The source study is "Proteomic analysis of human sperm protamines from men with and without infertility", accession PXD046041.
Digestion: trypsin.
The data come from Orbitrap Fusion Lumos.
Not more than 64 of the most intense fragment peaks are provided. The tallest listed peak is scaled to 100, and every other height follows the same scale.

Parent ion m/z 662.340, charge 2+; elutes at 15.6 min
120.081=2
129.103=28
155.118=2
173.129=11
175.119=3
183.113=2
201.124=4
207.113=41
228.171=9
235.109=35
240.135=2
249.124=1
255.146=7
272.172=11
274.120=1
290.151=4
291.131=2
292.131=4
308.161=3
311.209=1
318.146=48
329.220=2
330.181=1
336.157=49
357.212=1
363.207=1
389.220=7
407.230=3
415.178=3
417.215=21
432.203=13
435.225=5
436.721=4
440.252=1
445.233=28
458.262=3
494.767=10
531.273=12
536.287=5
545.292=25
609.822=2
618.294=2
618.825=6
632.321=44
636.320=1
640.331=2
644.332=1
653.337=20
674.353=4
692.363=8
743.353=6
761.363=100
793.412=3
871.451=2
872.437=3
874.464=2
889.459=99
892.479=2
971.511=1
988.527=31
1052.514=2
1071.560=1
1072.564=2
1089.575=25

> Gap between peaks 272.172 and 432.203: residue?
gap=160.031; residue=cysteine (C) with carbamidomethylation; residue mass=160.031

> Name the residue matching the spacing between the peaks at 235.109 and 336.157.
The separation is 101.048, consistent with threonine (T) at residue mass 101.048.

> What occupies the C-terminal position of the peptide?
Arginine (R).

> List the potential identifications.
SFTVKETVC(cam)PR
ID confidence: 0.99

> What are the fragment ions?
175.12 = y1, 272.17 = y2, 432.20 = y3, 531.27 = y4, 632.32 = y5, 761.36 = y6, 889.46 = y7, 445.23 = y7^2, 988.53 = y8, 494.77 = y8^2, 1089.58 = y9, 545.29 = y9^2, 618.83 = y10^2, 235.11 = b2, 336.16 = b3, 435.23 = b4, 692.36 = b6, 793.41 = b7, 892.48 = b8, 1052.51 = b9, 255.15 = y2-NH3, 415.18 = y3-NH3, 743.35 = y6-H2O, 871.45 = y7-H2O, 872.44 = y7-NH3, 436.72 = y7-NH3^2, 1071.56 = y9-H2O, 536.29 = y9-H2O^2, 609.82 = y10-H2O^2, 318.15 = b3-H2O, 417.22 = b4-H2O, 674.35 = b6-H2O, 874.46 = b8-H2O, 207.11 = a2, 308.16 = a3, 407.23 = a4, 653.34 = precursor-H2O^2, 173.13 = internal TV-CO, 183.11 = internal TV-H2O, 201.12 = internal TV, 228.17 = internal VK, 249.12 = internal FT, 311.21 = internal TVK-H2O, 329.22 = internal TVK, 357.21 = internal VKE, 458.26 = internal TVKE, 120.08 = F immonium

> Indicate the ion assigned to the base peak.
m/z: 761.363 | Ion: y6 | Description: the last 6 residues (ETVCPR), charge 1+